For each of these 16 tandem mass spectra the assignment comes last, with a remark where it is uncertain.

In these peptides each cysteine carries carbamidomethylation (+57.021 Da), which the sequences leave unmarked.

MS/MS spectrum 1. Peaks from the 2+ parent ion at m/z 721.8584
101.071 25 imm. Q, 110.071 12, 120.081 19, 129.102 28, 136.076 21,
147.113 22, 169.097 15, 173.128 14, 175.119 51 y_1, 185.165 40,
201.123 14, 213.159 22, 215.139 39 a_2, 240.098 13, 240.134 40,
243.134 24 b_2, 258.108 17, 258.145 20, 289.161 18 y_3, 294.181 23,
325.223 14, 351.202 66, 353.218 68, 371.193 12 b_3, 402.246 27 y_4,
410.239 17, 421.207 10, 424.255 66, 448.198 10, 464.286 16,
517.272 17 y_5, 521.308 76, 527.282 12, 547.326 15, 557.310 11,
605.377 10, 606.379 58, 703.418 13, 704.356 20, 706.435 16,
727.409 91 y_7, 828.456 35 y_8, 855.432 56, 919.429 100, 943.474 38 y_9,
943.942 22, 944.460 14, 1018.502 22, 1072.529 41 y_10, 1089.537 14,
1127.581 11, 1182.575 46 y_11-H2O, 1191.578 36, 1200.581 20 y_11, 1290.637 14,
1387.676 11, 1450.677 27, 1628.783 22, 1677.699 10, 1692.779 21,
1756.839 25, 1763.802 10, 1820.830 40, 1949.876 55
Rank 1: LEQEDTPIDIGGR
Confidence in the match: confident, 99%
Molecular formula: C60H99N17O24
Matched intensity: 27%
Residues whose order the peaks leave open: L1-E2, P7-I8

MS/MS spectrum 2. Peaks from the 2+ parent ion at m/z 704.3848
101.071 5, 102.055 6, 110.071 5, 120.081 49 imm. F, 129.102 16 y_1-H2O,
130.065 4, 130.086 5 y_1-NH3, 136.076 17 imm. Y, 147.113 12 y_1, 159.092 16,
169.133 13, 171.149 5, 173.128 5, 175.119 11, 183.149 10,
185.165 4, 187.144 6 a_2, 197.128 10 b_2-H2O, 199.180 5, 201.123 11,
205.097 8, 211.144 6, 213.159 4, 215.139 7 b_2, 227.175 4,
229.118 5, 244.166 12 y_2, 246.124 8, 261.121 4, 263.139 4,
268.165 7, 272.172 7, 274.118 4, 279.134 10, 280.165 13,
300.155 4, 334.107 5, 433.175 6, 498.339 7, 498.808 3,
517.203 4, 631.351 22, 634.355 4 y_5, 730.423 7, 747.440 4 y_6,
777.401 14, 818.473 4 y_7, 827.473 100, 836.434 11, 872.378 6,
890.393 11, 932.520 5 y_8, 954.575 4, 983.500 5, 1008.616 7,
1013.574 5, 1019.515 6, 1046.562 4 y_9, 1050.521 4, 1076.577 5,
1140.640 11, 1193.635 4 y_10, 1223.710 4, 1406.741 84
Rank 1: LTFNNALLYNPK
Confidence in the match: possible, 50%
Other possibilities: LTFNNAIIYNPK (possible, 50%)

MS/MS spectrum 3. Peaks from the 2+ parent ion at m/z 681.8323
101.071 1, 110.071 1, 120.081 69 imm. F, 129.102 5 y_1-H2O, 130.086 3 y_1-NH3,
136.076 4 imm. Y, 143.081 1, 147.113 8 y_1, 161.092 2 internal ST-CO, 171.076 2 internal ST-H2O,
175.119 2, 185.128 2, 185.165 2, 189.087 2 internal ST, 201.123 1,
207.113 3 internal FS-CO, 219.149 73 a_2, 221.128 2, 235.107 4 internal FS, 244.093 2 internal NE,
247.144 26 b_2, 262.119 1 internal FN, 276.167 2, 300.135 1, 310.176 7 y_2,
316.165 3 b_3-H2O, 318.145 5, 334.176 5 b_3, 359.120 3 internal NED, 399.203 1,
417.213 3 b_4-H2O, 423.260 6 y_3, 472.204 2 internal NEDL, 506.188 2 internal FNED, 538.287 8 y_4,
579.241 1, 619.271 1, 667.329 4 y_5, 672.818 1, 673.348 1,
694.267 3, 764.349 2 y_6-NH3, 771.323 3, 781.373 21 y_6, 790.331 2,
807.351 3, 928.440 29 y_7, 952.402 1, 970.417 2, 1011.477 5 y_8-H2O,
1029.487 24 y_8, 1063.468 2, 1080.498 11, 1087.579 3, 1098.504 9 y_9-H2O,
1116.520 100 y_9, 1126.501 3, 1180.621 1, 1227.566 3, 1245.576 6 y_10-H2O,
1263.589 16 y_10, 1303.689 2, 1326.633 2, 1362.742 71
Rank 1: VFSTFNEDLYK
Confidence in the match: confident, 99%
Molecular formula: C64H91N13O20
Matched intensity: 77%
Residues whose order the peaks leave open: none

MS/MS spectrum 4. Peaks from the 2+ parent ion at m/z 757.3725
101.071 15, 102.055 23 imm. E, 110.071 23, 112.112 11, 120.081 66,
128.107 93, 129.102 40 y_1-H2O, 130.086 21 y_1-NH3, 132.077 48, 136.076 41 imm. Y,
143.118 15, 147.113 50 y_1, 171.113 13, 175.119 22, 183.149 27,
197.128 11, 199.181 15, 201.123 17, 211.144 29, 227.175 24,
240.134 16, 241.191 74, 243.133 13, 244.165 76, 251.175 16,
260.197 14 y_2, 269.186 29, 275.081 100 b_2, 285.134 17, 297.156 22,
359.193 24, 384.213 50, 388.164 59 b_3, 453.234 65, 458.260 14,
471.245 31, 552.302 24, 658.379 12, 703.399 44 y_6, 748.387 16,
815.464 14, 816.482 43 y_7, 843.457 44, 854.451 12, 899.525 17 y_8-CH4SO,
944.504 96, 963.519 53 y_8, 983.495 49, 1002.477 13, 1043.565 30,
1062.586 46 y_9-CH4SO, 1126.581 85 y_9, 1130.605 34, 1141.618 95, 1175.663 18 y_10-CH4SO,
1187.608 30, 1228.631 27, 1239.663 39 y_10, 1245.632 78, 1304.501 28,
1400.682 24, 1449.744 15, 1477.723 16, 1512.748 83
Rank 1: NCLYM(+15.99)ISNEIIK
Confidence in the match: confident, 99%
Molecular formula: C65H108N16O21S2
Matched intensity: 30%
Residues whose order the peaks leave open: N1-C2, S7-I10

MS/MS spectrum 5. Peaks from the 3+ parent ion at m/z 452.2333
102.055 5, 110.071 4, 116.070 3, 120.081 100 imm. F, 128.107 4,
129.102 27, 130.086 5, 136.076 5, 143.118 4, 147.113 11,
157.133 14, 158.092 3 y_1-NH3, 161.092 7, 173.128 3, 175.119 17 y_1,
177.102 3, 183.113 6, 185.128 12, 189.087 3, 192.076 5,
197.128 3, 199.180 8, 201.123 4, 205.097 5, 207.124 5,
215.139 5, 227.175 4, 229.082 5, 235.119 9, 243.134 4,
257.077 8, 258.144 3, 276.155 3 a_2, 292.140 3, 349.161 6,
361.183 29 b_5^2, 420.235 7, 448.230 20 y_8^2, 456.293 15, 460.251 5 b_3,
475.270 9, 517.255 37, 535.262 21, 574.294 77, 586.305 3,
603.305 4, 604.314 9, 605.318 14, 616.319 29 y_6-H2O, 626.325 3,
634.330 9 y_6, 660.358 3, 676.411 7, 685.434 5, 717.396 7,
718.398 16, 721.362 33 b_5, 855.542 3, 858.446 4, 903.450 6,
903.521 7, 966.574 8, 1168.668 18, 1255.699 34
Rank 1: RM(+15.99)RFNMTGIGR
Confidence in the match: likely, 75%

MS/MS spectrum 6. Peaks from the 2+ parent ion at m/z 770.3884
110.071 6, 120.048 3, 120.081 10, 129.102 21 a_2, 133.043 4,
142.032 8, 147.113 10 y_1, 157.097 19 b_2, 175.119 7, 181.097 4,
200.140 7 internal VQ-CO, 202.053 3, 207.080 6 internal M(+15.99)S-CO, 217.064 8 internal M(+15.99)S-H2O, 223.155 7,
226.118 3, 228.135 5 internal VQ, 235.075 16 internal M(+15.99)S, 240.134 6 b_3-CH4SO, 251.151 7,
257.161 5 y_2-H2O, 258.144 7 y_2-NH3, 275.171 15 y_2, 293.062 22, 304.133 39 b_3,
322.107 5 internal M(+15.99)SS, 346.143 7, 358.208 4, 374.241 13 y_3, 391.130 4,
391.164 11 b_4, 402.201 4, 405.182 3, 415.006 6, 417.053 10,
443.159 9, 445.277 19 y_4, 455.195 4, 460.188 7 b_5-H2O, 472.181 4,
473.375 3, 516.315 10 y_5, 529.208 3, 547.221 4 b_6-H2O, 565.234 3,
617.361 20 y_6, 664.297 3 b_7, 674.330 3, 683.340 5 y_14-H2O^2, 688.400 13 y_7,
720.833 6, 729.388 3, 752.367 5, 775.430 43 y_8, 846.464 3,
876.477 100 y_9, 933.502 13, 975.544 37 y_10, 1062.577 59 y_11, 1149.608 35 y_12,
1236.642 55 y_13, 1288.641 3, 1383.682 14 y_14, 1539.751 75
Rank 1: GVM(+15.99)SSSVTSATAAVQK
Confidence in the match: confident, 99%
Molecular formula: C62H110N18O25S
Matched intensity: 70%
Residues whose order the peaks leave open: G1-V2

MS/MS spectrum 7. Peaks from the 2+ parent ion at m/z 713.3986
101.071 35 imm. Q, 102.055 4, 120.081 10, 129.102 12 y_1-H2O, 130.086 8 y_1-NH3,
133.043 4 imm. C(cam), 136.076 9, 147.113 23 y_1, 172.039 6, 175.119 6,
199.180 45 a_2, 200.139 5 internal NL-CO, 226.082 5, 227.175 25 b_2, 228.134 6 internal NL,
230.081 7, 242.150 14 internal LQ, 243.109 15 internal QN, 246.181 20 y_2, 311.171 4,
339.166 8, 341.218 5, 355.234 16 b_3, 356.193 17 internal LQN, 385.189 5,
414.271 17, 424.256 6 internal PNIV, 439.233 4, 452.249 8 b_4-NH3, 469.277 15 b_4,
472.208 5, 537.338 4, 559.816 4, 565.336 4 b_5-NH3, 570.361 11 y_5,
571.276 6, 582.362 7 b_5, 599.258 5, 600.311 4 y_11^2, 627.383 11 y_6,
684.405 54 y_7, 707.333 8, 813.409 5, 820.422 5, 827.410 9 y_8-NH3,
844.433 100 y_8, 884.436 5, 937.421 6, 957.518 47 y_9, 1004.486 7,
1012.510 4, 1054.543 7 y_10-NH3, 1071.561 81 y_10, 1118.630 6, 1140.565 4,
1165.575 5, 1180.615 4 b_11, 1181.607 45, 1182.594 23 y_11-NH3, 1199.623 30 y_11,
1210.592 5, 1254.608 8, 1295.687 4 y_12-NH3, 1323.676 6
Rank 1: ILQNLCGGPNIVK
Confidence in the match: confident, 99%
Molecular formula: C62H108N18O18S
Matched intensity: 74%
Residues whose order the peaks leave open: P9-I11

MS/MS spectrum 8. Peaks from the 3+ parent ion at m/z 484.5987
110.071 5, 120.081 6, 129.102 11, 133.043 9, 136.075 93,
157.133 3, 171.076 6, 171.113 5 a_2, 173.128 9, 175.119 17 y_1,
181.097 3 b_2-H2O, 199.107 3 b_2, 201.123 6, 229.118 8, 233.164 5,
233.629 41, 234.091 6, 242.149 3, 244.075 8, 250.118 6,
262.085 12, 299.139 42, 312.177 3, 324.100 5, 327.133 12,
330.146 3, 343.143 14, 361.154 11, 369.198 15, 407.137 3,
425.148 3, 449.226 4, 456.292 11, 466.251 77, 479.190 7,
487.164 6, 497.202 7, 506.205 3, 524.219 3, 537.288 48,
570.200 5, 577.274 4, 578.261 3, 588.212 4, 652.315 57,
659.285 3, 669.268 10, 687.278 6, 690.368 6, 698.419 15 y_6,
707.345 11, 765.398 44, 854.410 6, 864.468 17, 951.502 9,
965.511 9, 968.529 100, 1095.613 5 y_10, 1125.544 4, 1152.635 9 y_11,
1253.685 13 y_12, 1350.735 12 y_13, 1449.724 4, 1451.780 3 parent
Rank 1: TPTGPGDKPLAEIR
Confidence in the match: probable, 90%
Molecular formula: C63H106N18O21
Matched intensity: 9%
Residues whose order the peaks leave open: P5-K8, P9-I13

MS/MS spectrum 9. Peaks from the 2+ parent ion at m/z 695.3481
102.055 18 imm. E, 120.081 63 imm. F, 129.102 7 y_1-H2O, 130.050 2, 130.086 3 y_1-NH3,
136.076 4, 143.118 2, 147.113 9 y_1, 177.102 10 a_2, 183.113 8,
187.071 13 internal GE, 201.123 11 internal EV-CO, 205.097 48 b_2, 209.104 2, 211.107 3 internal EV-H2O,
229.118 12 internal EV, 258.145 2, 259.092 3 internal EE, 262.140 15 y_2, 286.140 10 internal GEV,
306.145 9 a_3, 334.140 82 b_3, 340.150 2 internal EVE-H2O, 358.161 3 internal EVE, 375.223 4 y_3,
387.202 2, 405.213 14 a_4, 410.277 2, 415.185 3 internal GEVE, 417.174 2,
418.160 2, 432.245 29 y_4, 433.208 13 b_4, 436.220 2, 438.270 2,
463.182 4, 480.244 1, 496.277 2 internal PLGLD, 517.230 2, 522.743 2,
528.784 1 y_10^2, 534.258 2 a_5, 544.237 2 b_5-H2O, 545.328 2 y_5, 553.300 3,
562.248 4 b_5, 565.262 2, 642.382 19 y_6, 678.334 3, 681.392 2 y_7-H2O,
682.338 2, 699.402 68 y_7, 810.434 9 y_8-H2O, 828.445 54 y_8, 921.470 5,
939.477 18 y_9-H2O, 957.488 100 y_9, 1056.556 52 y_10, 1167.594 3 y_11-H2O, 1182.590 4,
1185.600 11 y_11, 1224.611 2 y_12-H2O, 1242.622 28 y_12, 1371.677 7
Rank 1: FGEVEEGPLGLDK
Confidence in the match: confident, 99%
Molecular formula: C62H96N14O22
Matched intensity: 92%
Residues whose order the peaks leave open: none

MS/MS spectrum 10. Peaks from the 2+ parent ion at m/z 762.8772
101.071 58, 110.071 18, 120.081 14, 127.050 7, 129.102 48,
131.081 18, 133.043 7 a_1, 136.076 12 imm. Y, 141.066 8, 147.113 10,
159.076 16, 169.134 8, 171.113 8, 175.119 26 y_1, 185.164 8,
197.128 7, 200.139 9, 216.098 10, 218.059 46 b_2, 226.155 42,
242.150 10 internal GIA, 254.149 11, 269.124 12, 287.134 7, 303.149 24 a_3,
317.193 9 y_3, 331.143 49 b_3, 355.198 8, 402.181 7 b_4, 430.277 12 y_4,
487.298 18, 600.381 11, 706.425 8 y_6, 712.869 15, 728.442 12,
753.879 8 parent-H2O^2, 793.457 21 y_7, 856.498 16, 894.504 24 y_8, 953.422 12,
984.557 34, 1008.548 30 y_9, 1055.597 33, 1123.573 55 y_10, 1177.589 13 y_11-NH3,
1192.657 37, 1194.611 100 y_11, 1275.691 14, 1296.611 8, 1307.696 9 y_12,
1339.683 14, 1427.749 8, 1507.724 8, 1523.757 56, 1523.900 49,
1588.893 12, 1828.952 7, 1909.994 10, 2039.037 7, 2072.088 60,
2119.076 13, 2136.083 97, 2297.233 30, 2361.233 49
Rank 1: CGIADNTSYILAAR
Confidence in the match: confident, 99%
Molecular formula: C64H105N19O22S
Matched intensity: 33%
Residues whose order the peaks leave open: C1-G2, Y9-I10

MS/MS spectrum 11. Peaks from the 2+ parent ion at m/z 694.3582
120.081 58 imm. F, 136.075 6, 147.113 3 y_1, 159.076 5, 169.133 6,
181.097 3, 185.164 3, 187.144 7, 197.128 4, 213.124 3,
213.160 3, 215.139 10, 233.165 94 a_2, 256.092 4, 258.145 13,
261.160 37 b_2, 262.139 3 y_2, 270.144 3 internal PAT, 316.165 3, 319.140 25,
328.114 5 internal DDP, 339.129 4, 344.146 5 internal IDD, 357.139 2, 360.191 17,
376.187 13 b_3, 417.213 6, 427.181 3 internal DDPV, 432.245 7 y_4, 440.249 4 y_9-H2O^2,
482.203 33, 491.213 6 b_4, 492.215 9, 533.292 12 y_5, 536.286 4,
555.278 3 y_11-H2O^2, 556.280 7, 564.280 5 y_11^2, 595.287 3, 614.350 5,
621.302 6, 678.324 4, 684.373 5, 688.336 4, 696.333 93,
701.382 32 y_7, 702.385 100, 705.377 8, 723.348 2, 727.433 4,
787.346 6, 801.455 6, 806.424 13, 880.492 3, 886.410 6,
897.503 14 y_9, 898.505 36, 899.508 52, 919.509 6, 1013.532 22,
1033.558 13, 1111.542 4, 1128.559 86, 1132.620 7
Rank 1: FIDDPVPATGLDK
Confidence in the match: confident, 99%
Molecular formula: C63H98N14O21
Matched intensity: 31%
Residues whose order the peaks leave open: F1-I2, P5-V6, P7-A8, G10-L11

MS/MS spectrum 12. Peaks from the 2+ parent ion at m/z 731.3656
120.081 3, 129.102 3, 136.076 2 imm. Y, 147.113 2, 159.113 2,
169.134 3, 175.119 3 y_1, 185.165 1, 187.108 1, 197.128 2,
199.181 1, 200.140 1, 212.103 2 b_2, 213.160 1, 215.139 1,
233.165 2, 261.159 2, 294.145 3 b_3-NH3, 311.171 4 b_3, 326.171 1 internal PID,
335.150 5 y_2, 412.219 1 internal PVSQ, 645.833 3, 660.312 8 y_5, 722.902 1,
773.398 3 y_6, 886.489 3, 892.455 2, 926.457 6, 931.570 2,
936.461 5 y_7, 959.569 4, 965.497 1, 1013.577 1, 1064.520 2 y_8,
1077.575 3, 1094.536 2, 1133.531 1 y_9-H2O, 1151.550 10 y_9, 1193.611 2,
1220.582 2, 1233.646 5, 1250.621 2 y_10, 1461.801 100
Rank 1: NPVSQYLPIDCR
Confidence in the match: probable, 90%
Molecular formula: C63H100N18O20S
Matched intensity: 25%
Residues whose order the peaks leave open: N1-P2, P8-D10

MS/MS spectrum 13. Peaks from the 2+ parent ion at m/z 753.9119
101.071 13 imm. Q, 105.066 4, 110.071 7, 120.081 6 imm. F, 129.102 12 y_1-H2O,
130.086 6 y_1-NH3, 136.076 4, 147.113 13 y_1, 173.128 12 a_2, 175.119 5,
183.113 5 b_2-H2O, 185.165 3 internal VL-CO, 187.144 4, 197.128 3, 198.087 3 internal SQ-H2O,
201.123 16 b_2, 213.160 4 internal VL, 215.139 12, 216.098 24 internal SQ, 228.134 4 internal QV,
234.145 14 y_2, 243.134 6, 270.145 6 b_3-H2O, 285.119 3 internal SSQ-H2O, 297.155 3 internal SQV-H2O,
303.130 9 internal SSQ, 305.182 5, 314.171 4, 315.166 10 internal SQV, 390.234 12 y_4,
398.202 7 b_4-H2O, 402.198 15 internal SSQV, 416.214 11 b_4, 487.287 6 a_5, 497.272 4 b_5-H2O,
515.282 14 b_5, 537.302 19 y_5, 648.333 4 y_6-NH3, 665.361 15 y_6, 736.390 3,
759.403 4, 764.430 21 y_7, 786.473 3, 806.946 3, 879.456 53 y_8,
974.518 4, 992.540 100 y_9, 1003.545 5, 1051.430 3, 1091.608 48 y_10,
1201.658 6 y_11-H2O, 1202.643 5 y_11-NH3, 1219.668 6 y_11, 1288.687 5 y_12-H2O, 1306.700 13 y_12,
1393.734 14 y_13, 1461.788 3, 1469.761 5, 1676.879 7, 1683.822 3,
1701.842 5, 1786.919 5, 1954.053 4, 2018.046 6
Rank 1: ISSQVLDVQFGVSK
Confidence in the match: confident, 99%
Molecular formula: C67H111N17O22
Matched intensity: 82%
Residues whose order the peaks leave open: G11-V12

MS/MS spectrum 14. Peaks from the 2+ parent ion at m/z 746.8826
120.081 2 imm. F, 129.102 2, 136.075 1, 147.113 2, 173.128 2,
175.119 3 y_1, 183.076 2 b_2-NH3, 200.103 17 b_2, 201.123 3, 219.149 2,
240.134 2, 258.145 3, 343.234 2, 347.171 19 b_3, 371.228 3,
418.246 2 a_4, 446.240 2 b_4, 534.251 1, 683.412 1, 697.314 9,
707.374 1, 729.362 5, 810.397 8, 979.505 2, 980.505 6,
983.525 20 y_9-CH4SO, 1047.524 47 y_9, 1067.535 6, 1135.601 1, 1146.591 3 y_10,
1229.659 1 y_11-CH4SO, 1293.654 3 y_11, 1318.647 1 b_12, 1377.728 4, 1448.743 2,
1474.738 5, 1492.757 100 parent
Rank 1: AQFVPQM(+15.99)VNSLSR
Confidence in the match: probable, 90%
Molecular formula: C64H105N19O20S
Matched intensity: 75%
Residues whose order the peaks leave open: A1-Q2, P5-S12

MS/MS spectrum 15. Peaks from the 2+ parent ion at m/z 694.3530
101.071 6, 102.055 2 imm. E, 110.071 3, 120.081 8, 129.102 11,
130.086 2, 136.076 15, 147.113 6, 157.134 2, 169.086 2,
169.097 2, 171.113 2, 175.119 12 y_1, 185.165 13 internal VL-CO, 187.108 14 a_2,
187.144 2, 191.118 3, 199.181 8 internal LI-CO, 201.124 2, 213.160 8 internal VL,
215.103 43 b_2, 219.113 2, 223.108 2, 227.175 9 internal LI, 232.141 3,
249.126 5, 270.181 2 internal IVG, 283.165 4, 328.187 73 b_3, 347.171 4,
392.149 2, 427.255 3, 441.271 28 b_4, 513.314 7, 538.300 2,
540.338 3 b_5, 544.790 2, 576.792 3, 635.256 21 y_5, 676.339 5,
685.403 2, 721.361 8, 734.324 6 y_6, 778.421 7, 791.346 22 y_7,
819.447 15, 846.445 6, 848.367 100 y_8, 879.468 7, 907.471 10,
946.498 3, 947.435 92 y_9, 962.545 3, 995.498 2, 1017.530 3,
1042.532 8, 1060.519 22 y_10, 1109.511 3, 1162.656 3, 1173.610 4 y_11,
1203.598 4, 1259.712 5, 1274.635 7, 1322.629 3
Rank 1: DVLIVGGVGCNER
Confidence in the match: confident, 99%
Molecular formula: C57H98N18O20S
Matched intensity: 69%
Residues whose order the peaks leave open: D1-V2, G9-E12

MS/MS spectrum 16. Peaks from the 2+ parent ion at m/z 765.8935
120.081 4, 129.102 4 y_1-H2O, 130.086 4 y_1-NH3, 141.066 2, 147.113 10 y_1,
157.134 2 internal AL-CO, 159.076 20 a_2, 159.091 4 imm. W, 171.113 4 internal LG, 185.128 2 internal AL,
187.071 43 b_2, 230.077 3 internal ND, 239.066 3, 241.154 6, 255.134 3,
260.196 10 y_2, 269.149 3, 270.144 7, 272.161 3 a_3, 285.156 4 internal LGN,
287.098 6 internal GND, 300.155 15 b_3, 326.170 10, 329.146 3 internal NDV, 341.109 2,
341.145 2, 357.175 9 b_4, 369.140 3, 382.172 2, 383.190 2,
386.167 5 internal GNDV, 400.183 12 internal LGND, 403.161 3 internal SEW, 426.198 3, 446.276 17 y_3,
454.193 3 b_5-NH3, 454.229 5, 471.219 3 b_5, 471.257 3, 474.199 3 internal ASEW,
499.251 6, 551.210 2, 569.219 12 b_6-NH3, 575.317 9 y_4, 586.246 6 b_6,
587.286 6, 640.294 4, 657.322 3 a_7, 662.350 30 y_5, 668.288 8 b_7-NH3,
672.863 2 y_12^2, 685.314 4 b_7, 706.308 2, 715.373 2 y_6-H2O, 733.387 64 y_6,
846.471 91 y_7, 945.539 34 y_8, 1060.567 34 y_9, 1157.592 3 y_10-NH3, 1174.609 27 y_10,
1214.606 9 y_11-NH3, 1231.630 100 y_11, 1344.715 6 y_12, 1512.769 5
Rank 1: DALGNDVIASEWLK
Confidence in the match: confident, 99%
Molecular formula: C68H107N17O23
Matched intensity: 88%
Residues whose order the peaks leave open: D1-A2

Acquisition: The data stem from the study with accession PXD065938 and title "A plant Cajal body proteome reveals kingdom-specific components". Species: Nicotiana benthamiana. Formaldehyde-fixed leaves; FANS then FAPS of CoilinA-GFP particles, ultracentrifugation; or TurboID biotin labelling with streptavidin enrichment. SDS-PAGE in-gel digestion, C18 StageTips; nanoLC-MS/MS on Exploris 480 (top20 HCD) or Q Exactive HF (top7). Enzyme: trypsin. Note that fragments of known charge are reported as if singly charged.